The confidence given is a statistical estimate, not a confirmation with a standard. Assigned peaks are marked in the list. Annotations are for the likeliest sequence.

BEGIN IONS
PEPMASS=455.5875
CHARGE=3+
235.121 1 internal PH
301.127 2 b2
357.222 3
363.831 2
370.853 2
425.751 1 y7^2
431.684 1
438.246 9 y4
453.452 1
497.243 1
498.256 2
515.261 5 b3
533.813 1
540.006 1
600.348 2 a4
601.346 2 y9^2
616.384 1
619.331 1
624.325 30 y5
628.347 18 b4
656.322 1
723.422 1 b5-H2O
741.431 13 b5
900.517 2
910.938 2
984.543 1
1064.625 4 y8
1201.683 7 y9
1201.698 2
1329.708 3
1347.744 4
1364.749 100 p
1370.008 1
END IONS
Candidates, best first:
1) YHK(hib)LIWGPHK - 0.90
PTMs: hydroxyisobutyrylation on K3 | Molecular formula: C67H97N17O14 | Monoisotopic mass: 1363.7401 Da | Error: +0.4 ppm | Intensity explained: 86% | Backbone bonds with an ion: 6 of 9 | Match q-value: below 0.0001 | Protein match: Protein transport protein Sec31A (Sec31a, Q3UPL0) | Protein positions: 69-78 | Protein's organism: Mus musculus

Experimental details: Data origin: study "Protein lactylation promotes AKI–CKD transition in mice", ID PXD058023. The sample originates from Mus musculus. Sample conditions: material: kidney. The digesting enzyme was trypsin. Spectrometer: timsTOF Pro. Peaks come from MaxQuant's processed lists, in which most multiply charged fragments are given as 1+.